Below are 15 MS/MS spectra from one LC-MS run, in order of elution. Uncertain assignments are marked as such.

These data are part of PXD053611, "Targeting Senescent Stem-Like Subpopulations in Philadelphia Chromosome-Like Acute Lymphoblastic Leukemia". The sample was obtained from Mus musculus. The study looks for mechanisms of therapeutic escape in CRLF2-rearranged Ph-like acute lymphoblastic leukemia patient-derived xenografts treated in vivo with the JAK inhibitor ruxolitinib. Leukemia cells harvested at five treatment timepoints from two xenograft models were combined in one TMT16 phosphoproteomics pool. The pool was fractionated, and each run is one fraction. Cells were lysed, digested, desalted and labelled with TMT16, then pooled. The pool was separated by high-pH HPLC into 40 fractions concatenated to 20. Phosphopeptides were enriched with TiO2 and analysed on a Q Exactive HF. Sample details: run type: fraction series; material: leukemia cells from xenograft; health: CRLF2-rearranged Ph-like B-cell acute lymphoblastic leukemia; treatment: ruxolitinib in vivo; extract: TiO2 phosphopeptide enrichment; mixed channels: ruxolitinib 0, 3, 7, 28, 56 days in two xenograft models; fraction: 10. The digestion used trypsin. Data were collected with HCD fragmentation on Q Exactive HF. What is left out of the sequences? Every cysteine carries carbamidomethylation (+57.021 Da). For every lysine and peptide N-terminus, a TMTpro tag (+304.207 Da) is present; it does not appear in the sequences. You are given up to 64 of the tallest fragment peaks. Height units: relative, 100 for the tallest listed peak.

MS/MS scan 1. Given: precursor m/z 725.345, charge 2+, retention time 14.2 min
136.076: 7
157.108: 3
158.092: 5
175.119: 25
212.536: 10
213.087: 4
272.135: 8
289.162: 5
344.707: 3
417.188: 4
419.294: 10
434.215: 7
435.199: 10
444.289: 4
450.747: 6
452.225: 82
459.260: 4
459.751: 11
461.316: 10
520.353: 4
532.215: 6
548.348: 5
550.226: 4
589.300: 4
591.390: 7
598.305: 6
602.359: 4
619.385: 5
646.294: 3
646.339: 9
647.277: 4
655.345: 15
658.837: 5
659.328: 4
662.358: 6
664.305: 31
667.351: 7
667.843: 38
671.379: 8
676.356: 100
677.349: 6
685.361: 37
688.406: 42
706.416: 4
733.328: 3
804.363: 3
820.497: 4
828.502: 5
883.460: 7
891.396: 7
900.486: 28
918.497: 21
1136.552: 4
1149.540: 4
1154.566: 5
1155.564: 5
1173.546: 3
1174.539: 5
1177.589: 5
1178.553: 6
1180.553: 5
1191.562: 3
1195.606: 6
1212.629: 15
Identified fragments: {"y1 +R": 175.119, "y2 +N": 289.162, "y3 +Y": 452.225, "y5 +PD": 664.305, "b1 +R": 461.316, "b2 +S": 548.348, "b3 +A": 619.385, "y1-H2O": 157.108, "y1-NH3": 158.092, "y2-NH3": 272.135, "y3-H2O": 434.215, "y3-NH3": 435.199, "y4-NH3": 550.226, "y5-H2O": 646.294, "y5-NH3": 647.277, "y6-H3PO4": 733.328, "y7-H3PO4": 804.363, "y8-H3PO4": 891.396, "b3-NH3": 602.359, "b4-H3PO4": 688.406, "b4-H3PO4++": 344.707, "b6-H3PO4": 900.486, "b6-H3PO4++": 450.747, "b8-H3PO4": 1177.589, "b8-H3PO4++": 589.300, "a2": 520.353, "a3": 591.390, "p-H3PO4++": 676.356, "internal-PD": 213.087, "imm(Y)": 136.076}
Best candidate: RSAS(+79.97)PDYNR 99%

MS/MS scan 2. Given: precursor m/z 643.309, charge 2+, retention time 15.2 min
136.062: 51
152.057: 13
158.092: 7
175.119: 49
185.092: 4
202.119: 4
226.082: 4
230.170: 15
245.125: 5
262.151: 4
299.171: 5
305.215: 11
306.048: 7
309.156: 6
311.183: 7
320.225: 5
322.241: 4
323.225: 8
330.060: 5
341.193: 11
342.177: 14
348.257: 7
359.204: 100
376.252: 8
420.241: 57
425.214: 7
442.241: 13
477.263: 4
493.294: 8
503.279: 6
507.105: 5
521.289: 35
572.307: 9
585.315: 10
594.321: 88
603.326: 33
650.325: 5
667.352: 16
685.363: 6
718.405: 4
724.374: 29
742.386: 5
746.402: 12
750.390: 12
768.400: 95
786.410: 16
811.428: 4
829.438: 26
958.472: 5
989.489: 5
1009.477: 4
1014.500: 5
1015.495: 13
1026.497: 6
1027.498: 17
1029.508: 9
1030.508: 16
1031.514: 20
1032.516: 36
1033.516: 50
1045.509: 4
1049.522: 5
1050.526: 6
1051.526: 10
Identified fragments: {"y1 +R": 175.119, "y2 +S": 262.151, "y3 +P": 359.204, "b1 +D": 420.241, "b2 +T": 521.289, "b4 +PQ": 746.402, "y1-NH3": 158.092, "y2-NH3": 245.125, "y3-H2O": 341.193, "y3-NH3": 342.177, "y4-H3PO4": 442.241, "y6-H3PO4": 667.352, "y7-H3PO4": 768.400, "b2-H2O": 503.279, "b5-H3PO4": 829.438, "a2": 493.294, "a4": 718.405, "p-H3PO4++": 594.321, "internal-PS": 185.092, "cleaved tag": 305.215}
Best candidate: DTPQT(+79.97)PSR 99%

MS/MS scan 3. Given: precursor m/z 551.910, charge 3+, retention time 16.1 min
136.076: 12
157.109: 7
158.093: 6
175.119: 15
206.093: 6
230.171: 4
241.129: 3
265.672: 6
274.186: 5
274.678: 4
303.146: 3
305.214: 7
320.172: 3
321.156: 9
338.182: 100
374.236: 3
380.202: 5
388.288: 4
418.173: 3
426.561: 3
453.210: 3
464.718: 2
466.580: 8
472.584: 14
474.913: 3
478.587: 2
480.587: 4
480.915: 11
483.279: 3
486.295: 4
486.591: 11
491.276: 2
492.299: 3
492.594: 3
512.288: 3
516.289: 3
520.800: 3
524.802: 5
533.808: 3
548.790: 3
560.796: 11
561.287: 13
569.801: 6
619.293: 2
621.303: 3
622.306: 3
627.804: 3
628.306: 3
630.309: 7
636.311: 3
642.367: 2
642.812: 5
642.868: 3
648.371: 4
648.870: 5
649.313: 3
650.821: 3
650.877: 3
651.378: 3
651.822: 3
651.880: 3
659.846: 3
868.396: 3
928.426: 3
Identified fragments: {"y1 +R": 175.119, "y2 +Y": 338.182, "y3 +D": 453.210, "b2 +S(+79.97)R": 628.306, "y1-H2O": 157.109, "y1-NH3": 158.093, "y2-H2O": 320.172, "y2-NH3": 321.156, "y7-H3PO4": 928.426, "y7-H3PO4++": 464.718, "b2-H3PO4++": 265.672, "imm(Y)": 136.076, "cleaved tag": 305.214}
Best candidate: S(+79.97)RS(+79.97)YSRDYR 55%; else S(+79.97)RSYS(+79.97)RDYR 40%
Positional isomers that this scan does not fully resolve.

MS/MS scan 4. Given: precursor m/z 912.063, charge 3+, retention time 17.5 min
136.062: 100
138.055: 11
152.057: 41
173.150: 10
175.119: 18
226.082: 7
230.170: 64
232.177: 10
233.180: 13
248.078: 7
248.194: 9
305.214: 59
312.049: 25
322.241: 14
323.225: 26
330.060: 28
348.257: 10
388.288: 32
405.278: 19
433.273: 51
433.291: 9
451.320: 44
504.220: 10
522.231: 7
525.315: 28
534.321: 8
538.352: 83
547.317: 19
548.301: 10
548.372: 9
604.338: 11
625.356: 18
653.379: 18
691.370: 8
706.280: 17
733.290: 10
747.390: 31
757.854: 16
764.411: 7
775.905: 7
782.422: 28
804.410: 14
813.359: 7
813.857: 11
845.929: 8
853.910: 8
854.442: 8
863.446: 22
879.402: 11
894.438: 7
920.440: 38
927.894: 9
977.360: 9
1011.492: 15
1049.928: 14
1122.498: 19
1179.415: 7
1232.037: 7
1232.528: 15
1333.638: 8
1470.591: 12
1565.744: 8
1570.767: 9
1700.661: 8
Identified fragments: {"y1 +K": 451.320, "y2 +S": 538.352, "y3 +D": 653.379, "y4 +E": 782.422, "y6 +ND": 1011.492, "b1 +Q": 433.273, "b2 +N": 547.317, "b3 +G": 604.338, "b4 +S": 691.370, "b6 +ND": 920.440, "b8 +SD": 1122.498, "y4-H2O": 764.411, "y10-H3PO4++": 757.854, "b12-H3PO4++": 813.359, "b14-H3PO4++": 927.894, "b16-H3PO4++": 1049.928, "a1": 405.278, "p-H3PO4+++": 879.402, "internal-SDRY": 522.231, "cleaved tag": 305.214, "b12-H3PO4++ isotope": 813.857}
Best candidate: QNGSNDSDRYS(+79.97)DNDEDSK 98%

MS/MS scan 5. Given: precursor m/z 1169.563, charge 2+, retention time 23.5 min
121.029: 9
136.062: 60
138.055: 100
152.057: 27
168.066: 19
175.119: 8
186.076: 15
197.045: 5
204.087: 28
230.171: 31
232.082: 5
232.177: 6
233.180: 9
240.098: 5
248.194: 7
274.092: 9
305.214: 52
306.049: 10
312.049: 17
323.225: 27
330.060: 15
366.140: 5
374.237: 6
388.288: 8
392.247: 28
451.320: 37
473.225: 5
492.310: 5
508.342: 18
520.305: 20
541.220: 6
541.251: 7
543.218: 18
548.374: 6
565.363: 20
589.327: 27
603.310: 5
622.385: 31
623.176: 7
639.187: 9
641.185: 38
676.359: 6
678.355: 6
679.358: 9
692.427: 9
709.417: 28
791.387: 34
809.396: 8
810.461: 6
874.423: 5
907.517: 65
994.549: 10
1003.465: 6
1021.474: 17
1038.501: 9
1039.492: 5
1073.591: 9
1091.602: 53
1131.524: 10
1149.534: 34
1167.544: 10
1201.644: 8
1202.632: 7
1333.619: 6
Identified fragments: {"y1 +K": 451.320, "y2 +G": 508.342, "y3 +G": 565.363, "y4 +G": 622.385, "y5 +S": 709.417, "y6 +T": 810.461, "y7 +P": 907.517, "y8 +S": 994.549, "y9 +P": 1091.602, "b1 +S": 392.247, "b2 +Q": 520.305, "b5 +SSD": 809.396, "y9-H2O": 1073.591, "y10-H2O": 1201.644, "y10-NH3": 1202.632, "b3-H2O": 589.327, "b4-H2O": 676.359, "b5-H2O": 791.387, "b7-H3PO4": 1021.474, "b8-H3PO4": 1149.534, "b10-H3PO4": 1333.619, "a2": 492.310, "cleaved tag": 305.214}
Best candidate: SQSSDT(+79.97)EQPSPTSGGGK 50%; else SQS(+79.97)SDTEQPSPTSGGGK 30%; else SQSS(+79.97)DTEQPSPTSGGGK 15%
Positional isomers that this scan does not fully resolve.

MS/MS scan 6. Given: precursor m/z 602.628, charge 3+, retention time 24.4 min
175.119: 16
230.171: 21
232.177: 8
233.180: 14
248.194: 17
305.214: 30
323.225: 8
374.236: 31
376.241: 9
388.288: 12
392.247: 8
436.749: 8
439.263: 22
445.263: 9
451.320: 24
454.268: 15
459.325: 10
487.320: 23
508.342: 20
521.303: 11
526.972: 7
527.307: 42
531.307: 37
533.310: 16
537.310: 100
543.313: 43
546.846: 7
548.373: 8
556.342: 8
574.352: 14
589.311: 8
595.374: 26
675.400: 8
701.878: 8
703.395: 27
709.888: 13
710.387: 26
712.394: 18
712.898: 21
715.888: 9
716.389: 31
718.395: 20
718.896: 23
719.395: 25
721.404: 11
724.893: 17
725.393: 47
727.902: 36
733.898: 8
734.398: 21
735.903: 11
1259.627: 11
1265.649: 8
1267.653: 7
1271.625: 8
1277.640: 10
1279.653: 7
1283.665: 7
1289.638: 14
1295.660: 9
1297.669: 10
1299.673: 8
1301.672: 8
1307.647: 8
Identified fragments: {"y1 +K": 451.320, "y2 +G": 508.342, "y3 +S": 595.374, "y4++ +R": 376.241, "b1 +S": 392.247, "y6-H3PO4++": 454.268, "b2-H2O": 487.320, "b3-H3PO4": 574.352, "b4-H3PO4": 703.395, "cleaved tag": 305.214}
Best candidate: SIS(+79.97)ESS(+79.97)RSGK 50%; else SIS(+79.97)ES(+79.97)SRSGK 20%; else S(+79.97)ISESS(+79.97)RSGK 10%; else SISES(+79.97)S(+79.97)RSGK 5%; else another sequence or form 15%
Positional isomers that this scan does not fully resolve.

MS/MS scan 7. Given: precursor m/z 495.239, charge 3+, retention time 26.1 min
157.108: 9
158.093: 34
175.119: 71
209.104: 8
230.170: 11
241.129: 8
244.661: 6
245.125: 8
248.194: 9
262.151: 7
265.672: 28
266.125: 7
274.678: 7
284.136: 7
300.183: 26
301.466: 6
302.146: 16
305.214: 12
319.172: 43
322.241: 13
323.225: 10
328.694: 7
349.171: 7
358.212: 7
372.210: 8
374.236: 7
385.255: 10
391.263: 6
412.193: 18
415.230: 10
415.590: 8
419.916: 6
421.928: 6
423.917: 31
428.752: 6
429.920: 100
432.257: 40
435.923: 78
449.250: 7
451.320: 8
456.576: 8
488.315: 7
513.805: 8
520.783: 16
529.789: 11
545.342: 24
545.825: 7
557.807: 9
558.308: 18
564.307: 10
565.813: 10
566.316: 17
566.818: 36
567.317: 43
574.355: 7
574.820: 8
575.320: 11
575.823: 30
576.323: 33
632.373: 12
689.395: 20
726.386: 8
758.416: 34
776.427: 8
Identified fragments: {"y1 +R": 175.119, "y2 +S": 262.151, "y3 +G": 319.172, "y4 +I": 432.257, "y5 +I": 545.342, "y6 +S": 632.373, "y7 +G": 689.395, "y1-H2O": 157.108, "y1-NH3": 158.093, "y2-NH3": 245.125, "y3-NH3": 302.146, "y4-NH3": 415.230, "y8-H3PO4": 758.416, "b2-H3PO4++": 265.672, "b3-H3PO4++": 349.171, "cleaved tag": 305.214}
Best candidate: S(+79.97)RS(+79.97)GSIIGSR 99%

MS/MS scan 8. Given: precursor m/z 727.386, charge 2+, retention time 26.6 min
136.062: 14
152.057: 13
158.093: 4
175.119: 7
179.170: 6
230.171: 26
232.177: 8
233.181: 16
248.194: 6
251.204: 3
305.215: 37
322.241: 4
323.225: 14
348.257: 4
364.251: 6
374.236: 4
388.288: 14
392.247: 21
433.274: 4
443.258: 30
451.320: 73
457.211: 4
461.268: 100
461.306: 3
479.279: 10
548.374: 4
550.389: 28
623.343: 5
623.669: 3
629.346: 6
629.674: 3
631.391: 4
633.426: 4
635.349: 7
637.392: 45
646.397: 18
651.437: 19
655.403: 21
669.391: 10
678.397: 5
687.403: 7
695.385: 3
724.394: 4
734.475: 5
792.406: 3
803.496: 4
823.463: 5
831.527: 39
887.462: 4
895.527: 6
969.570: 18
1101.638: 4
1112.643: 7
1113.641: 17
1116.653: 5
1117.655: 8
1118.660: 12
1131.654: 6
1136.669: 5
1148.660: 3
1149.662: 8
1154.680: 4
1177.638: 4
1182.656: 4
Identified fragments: {"y1 +K": 451.320, "y2 +V": 550.389, "y3 +T": 651.437, "y5 +PM(+15.99)": 895.527, "b1 +S": 392.247, "y3-H2O": 633.426, "y4-CH4SO": 734.475, "y5-CH4SO": 831.527, "b2-H3PO4": 461.268, "a1": 364.251, "p-H3PO4++": 678.397, "p-CH4SO++": 695.385, "cleaved tag": 305.215}
Best candidate: SS(+79.97)PM(+15.99)TVK 98%

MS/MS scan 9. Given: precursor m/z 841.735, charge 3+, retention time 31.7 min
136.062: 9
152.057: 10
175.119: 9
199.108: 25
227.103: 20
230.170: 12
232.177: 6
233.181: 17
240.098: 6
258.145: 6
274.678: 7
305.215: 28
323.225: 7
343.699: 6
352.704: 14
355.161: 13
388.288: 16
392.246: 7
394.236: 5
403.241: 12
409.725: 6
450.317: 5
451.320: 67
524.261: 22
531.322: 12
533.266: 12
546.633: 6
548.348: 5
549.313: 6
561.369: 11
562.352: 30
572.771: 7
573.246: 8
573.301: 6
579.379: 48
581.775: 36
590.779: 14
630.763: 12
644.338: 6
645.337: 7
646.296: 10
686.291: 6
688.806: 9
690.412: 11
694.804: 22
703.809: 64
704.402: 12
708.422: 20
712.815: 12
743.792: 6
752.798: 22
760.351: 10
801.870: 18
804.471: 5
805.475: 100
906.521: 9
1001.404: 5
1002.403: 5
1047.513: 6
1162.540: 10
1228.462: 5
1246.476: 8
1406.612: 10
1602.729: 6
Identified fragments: {"y1 +K": 451.320, "y2 +Q": 579.379, "y3 +E": 708.422, "y4 +P": 805.475, "y4++": 403.241, "y5 +T": 906.521, "b1 +S": 392.246, "b2 +R": 548.348, "b2++": 274.678, "b7++": 573.246, "b8++ +D": 630.763, "b10++ +ED": 752.798, "y2-H2O": 561.369, "y2-NH3": 562.352, "y3-H2O": 690.412, "y4-H2O++": 394.236, "b2-NH3": 531.322, "b4-H3PO4": 704.402, "b4-H3PO4++": 352.704, "b5-H3PO4++": 409.725, "b7-H3PO4": 1047.513, "b7-H3PO4++": 524.261, "b8-H3PO4": 1162.540, "b8-H3PO4++": 581.775, "b9-H3PO4++": 646.296, "b10-H3PO4": 1406.612, "b10-H3PO4++": 703.809, "b10-H2O++": 743.792, "b11-H3PO4++": 760.351, "internal-TP": 199.108, "internal-PE": 227.103, "internal-PEQ": 355.161, "cleaved tag": 305.215}
Best candidate: SRSS(+79.97)NNDDEDLTPEQK 70%; else SRS(+79.97)SNNDDEDLTPEQK 30%
Positional isomers that this scan does not fully resolve.

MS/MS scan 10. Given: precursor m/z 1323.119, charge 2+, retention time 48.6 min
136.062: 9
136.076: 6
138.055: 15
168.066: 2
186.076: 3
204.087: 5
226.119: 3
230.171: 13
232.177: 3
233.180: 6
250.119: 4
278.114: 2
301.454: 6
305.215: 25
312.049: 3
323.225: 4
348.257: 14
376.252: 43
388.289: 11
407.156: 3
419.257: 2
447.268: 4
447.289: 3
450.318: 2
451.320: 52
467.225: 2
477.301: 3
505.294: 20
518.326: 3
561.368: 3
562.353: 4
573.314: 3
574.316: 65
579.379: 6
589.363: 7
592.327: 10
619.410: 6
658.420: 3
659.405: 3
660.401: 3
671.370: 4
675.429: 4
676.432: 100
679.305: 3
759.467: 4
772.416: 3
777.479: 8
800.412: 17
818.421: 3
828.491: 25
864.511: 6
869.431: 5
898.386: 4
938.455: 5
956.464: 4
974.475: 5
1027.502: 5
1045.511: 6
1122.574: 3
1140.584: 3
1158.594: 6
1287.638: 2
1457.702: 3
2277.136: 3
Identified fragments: {"y1 +K": 451.320, "y2 +Q": 579.379, "y3 +P": 676.432, "y4 +T": 777.479, "y5 +S": 864.511, "b1 +A": 376.252, "b2 +E": 505.294, "b5 +S(+79.97)PE": 898.386, "y2-H2O": 561.368, "y2-NH3": 562.353, "y3-H2O": 658.420, "y3-NH3": 659.405, "y4-H2O": 759.467, "b3-H3PO4": 574.316, "b4-H3PO4": 671.370, "b5-H3PO4": 800.412, "b9-H3PO4": 1158.594, "b10-H3PO4": 1287.638, "a1": 348.257, "a2": 477.301, "internal-PQ": 226.119, "cleaved tag": 305.215}
Best candidate: AES(+79.97)PETSAVES(+79.97)TQSTPQK 50%; else AES(+79.97)PETSAVEST(+79.97)QSTPQK 30%; else another sequence or form 20%
Positional isomers that this scan does not fully resolve.

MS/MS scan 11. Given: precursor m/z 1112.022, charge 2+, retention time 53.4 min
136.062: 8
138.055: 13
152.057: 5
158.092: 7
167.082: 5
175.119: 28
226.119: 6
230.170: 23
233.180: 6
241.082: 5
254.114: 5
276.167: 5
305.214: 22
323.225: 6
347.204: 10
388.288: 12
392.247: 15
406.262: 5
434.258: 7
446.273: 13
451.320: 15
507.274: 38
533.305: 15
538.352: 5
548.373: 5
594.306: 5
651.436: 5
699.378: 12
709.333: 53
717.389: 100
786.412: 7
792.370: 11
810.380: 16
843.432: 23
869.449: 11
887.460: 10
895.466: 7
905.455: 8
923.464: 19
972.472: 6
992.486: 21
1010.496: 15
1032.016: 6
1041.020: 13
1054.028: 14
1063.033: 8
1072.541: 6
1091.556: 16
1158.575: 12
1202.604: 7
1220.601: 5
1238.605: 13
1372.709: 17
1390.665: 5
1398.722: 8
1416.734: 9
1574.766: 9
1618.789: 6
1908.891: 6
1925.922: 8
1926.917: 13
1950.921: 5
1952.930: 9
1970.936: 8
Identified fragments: {"y1 +R": 175.119, "y2 +T": 276.167, "y3 +A": 347.204, "y4 +V": 446.273, "y5 +S": 533.305, "y7 +PS": 717.389, "b1 +S": 392.247, "b2 +D": 507.274, "b3 +S": 594.306, "b4 +D": 709.333, "b5 +T": 810.380, "b6 +L": 923.464, "b7 +S": 1010.496, "b9 +VE": 1238.605, "y1-NH3": 158.092, "y7-H2O": 699.378, "y8-H3PO4": 786.412, "y9-H3PO4": 887.460, "y12-H3PO4": 1202.604, "y14-H3PO4": 1416.734, "y16-H3PO4": 1618.789, "b5-H2O": 792.370, "b6-H2O": 905.455, "b7-H2O": 992.486, "b8-H2O": 1091.556, "b9-H2O": 1220.601, "a6": 895.466, "p-H3PO4++": 1063.033, "cleaved tag": 305.214}
Best candidate: SDSDTLSVETS(+79.97)PSSVATR 95%

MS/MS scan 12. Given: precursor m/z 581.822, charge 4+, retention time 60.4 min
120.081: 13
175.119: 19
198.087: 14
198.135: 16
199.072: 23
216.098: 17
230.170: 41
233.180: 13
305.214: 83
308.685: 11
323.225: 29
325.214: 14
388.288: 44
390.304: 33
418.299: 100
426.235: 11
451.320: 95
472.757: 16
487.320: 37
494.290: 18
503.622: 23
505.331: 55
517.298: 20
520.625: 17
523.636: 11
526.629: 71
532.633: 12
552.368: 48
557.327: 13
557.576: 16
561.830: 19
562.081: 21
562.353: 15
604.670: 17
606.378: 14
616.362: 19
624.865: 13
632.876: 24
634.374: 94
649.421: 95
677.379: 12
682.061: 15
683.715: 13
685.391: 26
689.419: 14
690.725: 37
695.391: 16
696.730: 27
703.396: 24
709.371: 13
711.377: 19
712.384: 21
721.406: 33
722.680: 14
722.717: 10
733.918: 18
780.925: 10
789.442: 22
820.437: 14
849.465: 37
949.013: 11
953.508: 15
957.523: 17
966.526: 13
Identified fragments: {"y1 +K": 451.320, "y2 +T": 552.368, "y3 +P": 649.421, "y3++": 325.214, "b1 +L": 418.299, "b2 +S": 505.331, "b3 +E": 634.374, "b4 +S": 721.406, "b5 +Q": 849.465, "b10+++": 503.622, "y8-H3PO4++": 632.876, "y9-H3PO4++": 689.419, "b2-H2O": 487.320, "b3-H2O": 616.362, "b4-H2O": 703.396, "b11-H3PO4++": 789.442, "a1": 390.304, "a3": 606.378, "p-H3PO4++++": 557.327, "internal-SQ-H2O": 198.087, "internal-SQ": 216.098, "imm(F)": 120.081, "cleaved tag": 305.214, "p-H3PO4++++ isotope": 557.576}
Best candidate: LSESQLSFRRS(+79.97)PTK 90%; else LSESQLS(+79.97)FRRSPTK 10%
Positional isomers that this scan does not fully resolve.

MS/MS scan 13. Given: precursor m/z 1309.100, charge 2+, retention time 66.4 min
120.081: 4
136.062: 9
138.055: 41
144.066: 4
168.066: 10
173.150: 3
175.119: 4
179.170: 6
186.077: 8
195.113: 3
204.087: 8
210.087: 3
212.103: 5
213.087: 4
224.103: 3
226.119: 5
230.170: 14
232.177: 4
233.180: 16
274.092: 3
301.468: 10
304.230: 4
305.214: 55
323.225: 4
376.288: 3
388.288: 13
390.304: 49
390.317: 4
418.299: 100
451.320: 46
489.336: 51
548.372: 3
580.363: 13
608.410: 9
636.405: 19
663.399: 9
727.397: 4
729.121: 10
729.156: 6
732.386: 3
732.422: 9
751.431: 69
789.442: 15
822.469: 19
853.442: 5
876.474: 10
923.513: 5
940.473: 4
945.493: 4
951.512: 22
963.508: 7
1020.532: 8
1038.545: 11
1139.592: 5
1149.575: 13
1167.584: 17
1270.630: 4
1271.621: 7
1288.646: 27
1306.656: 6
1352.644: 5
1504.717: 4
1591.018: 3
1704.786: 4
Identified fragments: {"y1 +K": 451.320, "y2 +E": 580.363, "y3 +M(+15.99)": 727.397, "b1 +I": 418.299, "b2 +A": 489.336, "b3 +F": 636.405, "b4 +D": 751.431, "b5 +A": 822.469, "b6 +E": 951.512, "b7 +S": 1038.545, "b8 +E": 1167.584, "y3-CH4SO": 663.399, "y5-H3PO4": 853.442, "y6-H3PO4": 940.473, "y10-H3PO4": 1352.644, "b7-H2O": 1020.532, "b8-H2O": 1149.575, "a1": 390.304, "a3": 608.410, "a6": 923.513, "a8": 1139.592, "internal-PN": 212.103, "imm(F)": 120.081, "cleaved tag": 305.214}
Best candidate: IAFDAESEPNNSSGS(+79.97)M(+15.99)EK 75%; else IAFDAESEPNNSS(+79.97)GSM(+15.99)EK 15%; else IAFDAESEPNNS(+79.97)SGSM(+15.99)EK 5%
Positional isomers that this scan does not fully resolve.

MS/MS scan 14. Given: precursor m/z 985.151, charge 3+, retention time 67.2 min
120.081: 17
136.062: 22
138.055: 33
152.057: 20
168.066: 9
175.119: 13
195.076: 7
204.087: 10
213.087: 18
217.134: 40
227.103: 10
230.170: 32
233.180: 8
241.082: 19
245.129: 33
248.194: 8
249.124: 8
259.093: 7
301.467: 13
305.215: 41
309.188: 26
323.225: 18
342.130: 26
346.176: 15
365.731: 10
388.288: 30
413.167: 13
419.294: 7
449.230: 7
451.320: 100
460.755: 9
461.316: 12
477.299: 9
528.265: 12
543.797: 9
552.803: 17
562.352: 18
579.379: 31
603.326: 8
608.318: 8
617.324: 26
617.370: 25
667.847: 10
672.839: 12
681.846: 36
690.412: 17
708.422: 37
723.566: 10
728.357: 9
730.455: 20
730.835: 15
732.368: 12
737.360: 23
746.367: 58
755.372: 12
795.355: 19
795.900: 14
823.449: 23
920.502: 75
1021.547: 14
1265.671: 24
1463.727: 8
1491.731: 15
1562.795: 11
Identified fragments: {"y1 +K": 451.320, "y2 +Q": 579.379, "y3 +E": 708.422, "y4 +D": 823.449, "y5 +P": 920.502, "y5++": 460.755, "y6 +T": 1021.547, "y8 +PF": 1265.671, "b1 +R": 461.316, "b10++": 730.835, "b11++ +E": 795.355, "y2-NH3": 562.352, "y3-H2O": 690.412, "b3-H3PO4": 617.370, "b3-H3PO4++": 309.188, "b4-H3PO4": 730.455, "b4-H3PO4++": 365.731, "b5-H2O++": 449.230, "b7-H2O++": 528.265, "b8-H3PO4++": 552.803, "b9-H3PO4++": 617.324, "b10-H3PO4++": 681.846, "b11-H3PO4": 1491.731, "b11-H3PO4++": 746.367, "b12-H3PO4++": 795.900, "internal-PD": 213.087, "internal-PF-CO": 217.134, "internal-EE-H2O": 241.082, "internal-PF": 245.129, "internal-FT": 249.124, "internal-EE": 259.093, "internal-PDE": 342.130, "internal-PFT": 346.176, "imm(F)": 120.081, "cleaved tag": 305.215}
Best candidate: RSS(+79.97)ISGTEEEEVPFTPDEQK 55%; else RS(+79.97)SISGTEEEEVPFTPDEQK 40%
Positional isomers that this scan does not fully resolve.

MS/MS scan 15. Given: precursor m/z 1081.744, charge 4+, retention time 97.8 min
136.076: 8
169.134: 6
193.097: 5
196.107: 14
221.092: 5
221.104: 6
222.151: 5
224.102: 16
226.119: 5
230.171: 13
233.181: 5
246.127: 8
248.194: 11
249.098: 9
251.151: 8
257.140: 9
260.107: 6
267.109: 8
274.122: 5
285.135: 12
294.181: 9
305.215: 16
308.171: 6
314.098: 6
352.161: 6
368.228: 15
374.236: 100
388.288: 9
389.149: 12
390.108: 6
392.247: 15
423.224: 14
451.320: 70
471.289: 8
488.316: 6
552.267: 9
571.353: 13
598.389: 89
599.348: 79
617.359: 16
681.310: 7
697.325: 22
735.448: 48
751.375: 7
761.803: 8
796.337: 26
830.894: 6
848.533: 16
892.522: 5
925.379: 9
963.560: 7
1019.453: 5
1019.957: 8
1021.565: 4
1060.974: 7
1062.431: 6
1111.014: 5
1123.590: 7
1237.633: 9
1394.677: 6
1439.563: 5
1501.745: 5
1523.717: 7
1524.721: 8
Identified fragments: {"y1 +K": 451.320, "y2 +F": 598.389, "y3 +H": 735.448, "y3++": 368.228, "y4 +L": 848.533, "y5 +D": 963.560, "y6 +C": 1123.590, "y7 +N": 1237.633, "y9 +TY": 1501.745, "y9++": 751.375, "b3 +S(+79.97)PQ": 697.325, "b2-H3PO4": 471.289, "b3-H3PO4": 599.348, "b6-H3PO4": 892.522, "b7-H3PO4": 1021.565, "b10-H3PO4": 1394.677, "b11-H3PO4": 1523.717, "b12-H3PO4++": 830.894, "b15-H3PO4++": 1019.453, "internal-PQ": 226.119, "internal-CL-CO": 246.127, "internal-EH-H2O": 249.098, "internal-LH": 251.151, "internal-HF-CO": 257.140, "internal-VC": 260.107, "internal-EH": 267.109, "internal-CL": 274.122, "internal-HF": 285.135, "internal-PPV": 294.181, "internal-CLD": 389.149, "internal-NCD": 390.108, "internal-PPVE": 423.224, "internal-PPVEE": 552.267, "internal-PPVEEE": 681.310, "imm(Y)": 136.076, "cleaved tag": 305.215, "b15-H3PO4++ isotope": 1019.957, "b11-H3PO4 isotope": 1524.721}
Best candidate: S(+79.97)PQPPVEEEDEHFDDTVVCLDTYNCDLHFK 99%